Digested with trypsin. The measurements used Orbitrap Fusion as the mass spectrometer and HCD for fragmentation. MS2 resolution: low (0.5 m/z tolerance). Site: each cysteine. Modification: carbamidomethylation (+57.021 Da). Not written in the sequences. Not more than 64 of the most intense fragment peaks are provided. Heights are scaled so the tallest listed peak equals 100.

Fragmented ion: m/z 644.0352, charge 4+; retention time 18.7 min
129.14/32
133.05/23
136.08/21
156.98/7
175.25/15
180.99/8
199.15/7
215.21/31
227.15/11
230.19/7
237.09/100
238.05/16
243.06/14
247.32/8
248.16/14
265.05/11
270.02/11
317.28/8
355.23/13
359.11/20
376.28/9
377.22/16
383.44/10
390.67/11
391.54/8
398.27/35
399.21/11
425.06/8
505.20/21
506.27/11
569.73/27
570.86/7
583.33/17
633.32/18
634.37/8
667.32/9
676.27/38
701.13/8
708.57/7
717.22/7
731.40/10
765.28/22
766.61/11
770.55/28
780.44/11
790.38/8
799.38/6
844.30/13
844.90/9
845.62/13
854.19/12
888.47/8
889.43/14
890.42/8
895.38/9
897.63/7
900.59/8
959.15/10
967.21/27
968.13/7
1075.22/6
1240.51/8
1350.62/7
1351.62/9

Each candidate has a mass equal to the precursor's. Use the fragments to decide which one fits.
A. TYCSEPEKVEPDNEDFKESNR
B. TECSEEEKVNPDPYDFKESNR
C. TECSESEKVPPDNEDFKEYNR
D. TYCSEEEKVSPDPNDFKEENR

A
Matched b and y ions by option: 19 for A, 11 for B, 4 for C and 9 for D.

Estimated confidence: almost certain
Ions assigned: y_1 175.25; y_3 376.28; y_4 505.20; y_5 633.32; y_5^2 317.28; y_6 780.44; y_6^2 390.67; y_7 895.38; y_11 1350.62; y_11^2 676.27; y_14^2 854.19; y_16^2 967.21; y_18^2 1075.22; y_18^3 717.22; y_19^3 770.55; b_2 265.05; b_3 425.06; b_15^2 897.63; y_1-18 156.98; y_3-17 359.11; y_12-18^2 731.40; y_14-18^2 844.90; b_15-18^2 888.47; a_2 237.09; y_9^2 or y_14^3 569.73; imm Y 136.08; y_5 M+1 634.37